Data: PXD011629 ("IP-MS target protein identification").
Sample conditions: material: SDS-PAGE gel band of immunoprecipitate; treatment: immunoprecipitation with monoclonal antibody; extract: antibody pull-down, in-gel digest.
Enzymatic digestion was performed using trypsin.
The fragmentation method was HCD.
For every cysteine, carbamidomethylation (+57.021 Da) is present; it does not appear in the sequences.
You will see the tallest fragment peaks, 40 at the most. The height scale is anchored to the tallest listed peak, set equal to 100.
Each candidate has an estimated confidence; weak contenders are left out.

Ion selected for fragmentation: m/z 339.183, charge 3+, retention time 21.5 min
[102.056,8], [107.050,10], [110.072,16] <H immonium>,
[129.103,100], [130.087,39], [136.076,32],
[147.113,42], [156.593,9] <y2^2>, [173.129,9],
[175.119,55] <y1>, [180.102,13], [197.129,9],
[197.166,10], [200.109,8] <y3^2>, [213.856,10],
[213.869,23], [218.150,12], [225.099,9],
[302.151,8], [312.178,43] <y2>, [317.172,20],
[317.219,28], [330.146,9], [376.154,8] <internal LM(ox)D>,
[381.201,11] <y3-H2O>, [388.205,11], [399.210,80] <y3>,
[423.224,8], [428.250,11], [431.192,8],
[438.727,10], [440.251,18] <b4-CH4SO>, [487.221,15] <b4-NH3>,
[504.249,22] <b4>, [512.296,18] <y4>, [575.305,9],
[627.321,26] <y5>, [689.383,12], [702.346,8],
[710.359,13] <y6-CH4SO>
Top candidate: KLM(ox)DLSHR
Reliability: 0.99
Intensity explained: 42%
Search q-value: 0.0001